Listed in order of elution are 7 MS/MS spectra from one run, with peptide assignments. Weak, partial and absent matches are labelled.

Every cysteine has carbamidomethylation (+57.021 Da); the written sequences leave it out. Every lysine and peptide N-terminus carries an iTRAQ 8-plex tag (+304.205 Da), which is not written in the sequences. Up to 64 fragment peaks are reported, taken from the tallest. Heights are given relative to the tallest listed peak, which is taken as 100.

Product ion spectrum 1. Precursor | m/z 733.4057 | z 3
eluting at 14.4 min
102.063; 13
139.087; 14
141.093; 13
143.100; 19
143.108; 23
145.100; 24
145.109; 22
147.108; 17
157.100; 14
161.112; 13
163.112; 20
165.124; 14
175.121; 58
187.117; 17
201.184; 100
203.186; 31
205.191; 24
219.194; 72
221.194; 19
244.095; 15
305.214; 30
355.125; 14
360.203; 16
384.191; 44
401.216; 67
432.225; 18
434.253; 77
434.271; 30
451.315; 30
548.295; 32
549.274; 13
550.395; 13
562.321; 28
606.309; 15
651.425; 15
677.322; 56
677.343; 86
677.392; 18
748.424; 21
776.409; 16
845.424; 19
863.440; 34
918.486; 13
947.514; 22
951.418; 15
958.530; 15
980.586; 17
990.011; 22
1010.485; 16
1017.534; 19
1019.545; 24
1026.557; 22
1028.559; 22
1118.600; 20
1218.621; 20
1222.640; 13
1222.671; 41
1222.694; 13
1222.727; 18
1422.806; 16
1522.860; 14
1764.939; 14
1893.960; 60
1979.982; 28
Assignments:
175.121 → y(1)
401.216 → y(3)
980.586 → y(5)
1222.694 → y(8)
1422.806 → y(10)
1764.939 → y(13)
434.253 → b(1)
562.321 → b(2)
677.343 → b(3)
776.409 → b(4)
863.440 → b(5)
1218.621 → b(9)
384.191 → y(3)-NH3
845.424 → b(5)-H2O
958.530 → b(6)-H2O
305.214 → intact tag
Top hit: EQDVSLGANKFPER (confident)

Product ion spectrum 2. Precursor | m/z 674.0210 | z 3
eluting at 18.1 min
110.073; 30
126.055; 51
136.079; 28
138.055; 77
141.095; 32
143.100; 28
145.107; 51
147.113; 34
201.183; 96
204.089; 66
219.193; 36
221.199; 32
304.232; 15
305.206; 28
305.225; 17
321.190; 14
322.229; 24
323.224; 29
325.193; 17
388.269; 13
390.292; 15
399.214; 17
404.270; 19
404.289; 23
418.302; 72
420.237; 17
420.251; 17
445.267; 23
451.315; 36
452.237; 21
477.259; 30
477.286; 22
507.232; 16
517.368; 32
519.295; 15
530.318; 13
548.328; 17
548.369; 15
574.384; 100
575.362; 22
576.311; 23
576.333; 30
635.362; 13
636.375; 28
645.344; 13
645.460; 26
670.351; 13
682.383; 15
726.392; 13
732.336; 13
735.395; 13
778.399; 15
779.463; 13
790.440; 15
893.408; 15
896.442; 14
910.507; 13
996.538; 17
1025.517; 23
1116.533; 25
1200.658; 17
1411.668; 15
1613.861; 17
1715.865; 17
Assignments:
451.315 → y(1)
779.463 → y(4)
404.289 → b(1)
682.383 → b(3)
910.507 → b(5)
1025.517 → b(6)
Top hit: VFMEVDTDRDGK (probable)

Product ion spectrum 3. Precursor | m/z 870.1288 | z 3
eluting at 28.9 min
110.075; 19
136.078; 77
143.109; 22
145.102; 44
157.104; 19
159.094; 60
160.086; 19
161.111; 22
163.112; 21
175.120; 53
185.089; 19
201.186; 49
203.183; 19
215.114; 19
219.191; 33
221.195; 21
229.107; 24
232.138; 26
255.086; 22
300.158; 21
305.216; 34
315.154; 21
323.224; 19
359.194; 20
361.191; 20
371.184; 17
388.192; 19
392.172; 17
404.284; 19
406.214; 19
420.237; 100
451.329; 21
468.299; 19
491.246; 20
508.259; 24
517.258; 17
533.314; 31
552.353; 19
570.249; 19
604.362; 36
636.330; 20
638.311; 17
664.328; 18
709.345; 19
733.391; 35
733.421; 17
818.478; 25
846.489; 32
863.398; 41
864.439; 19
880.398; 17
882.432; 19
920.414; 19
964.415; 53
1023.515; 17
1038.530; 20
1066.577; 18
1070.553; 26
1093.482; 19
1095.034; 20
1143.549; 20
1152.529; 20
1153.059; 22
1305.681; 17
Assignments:
175.120 → y(1)
1095.034 → y(19)²⁺
420.237 → b(1)
533.314 → b(2)
604.362 → b(3)
733.391 → b(4)
846.489 → b(5)
1066.577 → b(7)
709.345 → y(5)-NH3
864.439 → p-NH3³⁺
136.078 → imm Y
Top hit: DIAELYGSESSLEAIEEHRR (probable)
Organism: Arachis hypogaea

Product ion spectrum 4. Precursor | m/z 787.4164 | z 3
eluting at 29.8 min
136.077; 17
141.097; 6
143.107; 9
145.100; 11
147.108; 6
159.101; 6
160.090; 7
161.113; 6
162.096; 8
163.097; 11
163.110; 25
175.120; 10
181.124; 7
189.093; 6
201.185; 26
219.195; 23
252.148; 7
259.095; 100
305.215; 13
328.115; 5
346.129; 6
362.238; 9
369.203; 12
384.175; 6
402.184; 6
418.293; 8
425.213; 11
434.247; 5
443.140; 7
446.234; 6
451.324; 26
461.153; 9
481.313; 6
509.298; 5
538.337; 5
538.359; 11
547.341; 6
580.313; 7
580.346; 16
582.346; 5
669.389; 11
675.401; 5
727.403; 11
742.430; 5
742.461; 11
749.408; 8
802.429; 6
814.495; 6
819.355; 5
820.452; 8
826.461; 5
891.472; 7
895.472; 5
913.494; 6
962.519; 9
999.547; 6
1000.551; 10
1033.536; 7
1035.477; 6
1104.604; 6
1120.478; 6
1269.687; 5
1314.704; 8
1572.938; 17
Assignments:
451.324 → y(1)
669.389 → y(3)
434.247 → b(1)
547.341 → b(2)
749.408 → b(4)
891.472 → b(6)
962.519 → b(7)
1033.536 → b(8)
1104.604 → b(9)
802.429 → b(5)-H2O
305.215 → intact tag
Top hit: ELSDAAAAALSENGSSMK (probable)
Organism: Arachis hypogaea

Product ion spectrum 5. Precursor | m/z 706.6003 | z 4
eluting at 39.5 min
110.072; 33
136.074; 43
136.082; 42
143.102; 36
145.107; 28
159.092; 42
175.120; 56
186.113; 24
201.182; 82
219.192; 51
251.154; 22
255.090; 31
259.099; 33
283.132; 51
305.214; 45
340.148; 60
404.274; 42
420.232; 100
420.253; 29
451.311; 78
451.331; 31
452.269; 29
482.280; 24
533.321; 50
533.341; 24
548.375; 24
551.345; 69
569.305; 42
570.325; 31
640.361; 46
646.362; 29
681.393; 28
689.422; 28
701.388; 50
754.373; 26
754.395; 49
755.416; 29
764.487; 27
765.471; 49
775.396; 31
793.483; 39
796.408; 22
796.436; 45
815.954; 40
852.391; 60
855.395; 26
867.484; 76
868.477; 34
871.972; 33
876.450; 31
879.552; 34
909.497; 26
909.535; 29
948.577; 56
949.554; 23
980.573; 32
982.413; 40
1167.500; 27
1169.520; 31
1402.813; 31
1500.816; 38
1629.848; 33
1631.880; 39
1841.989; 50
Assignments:
175.120 → y(1)
646.362 → y(6)
775.396 → y(7)
876.450 → y(8)
420.232 → b(1)
136.074 → imm Y
305.214 → intact tag
Top hit: DNYSAVAYFASEEPVTEGSLVDR (possible)

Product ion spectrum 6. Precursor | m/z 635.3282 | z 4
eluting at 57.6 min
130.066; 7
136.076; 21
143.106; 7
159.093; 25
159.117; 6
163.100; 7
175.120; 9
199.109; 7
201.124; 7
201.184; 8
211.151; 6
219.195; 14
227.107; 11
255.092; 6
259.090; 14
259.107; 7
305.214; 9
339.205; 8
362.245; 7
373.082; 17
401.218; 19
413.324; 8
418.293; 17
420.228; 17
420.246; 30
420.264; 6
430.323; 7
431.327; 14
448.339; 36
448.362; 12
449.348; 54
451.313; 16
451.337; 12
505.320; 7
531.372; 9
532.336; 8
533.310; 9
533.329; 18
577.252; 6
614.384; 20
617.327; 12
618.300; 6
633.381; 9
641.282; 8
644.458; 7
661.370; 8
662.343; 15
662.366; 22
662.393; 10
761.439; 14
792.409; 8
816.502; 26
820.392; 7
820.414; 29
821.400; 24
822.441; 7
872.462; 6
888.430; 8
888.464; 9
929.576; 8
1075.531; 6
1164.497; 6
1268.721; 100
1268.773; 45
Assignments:
175.120 → y(1)
401.218 → y(3)
1164.497 → y(9)
532.336 → b(3)
661.370 → b(4)
792.409 → b(5)
633.381 → a(4)
159.093 → imm W
305.214 → intact tag
Top hit: GLGEMMPLQLWETTMDPER (possible) or DANLRMHMRGHGDEYK (unlikely)
More than one peptide fits the precursor and some of the fragments.

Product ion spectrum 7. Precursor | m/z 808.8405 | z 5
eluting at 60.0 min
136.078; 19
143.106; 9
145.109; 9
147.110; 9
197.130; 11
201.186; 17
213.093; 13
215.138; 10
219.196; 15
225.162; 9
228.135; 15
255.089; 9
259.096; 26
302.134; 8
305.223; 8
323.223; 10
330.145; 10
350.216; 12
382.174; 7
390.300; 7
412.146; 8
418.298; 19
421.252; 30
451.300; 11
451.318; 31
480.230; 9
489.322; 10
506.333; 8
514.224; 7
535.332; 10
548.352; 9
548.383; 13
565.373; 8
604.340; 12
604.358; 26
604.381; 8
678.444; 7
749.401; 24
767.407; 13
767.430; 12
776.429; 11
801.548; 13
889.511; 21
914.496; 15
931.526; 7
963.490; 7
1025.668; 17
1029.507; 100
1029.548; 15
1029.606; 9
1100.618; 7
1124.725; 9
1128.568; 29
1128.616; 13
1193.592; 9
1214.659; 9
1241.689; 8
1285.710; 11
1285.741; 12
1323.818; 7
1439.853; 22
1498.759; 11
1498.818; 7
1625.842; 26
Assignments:
451.318 → y(1)
1029.606 → y(6)
1285.741 → y(9)
749.401 → y(11)²⁺
1625.842 → y(13)
1285.710 → y(23)²⁺
418.298 → b(1)
604.358 → b(3)
767.430 → b(4)
914.496 → b(5)
1029.507 → b(6)
1128.568 → b(7)
1241.689 → b(8)
390.300 → a(1)
228.135 → internal GGL
136.078 → imm Y
Top hit: IADYFDVIAGTSTGGLITAMLGAPDANANNPRPK (probable)
Organism: Arachis hypogaea

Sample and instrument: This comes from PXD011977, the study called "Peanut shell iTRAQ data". Species sampled: Arachis hypogaea. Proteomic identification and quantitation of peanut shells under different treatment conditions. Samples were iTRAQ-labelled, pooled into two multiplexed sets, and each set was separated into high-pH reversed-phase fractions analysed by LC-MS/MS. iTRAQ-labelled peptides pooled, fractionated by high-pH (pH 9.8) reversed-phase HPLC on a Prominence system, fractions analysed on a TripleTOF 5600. Recorded for this sample: run type: fraction series; material: shell; extract: high-pH reversed-phase peptide fraction; itraq channels: mixed treatment conditions. Cleaved with trypsin. For these measurements the instrument was TripleTOF 5600.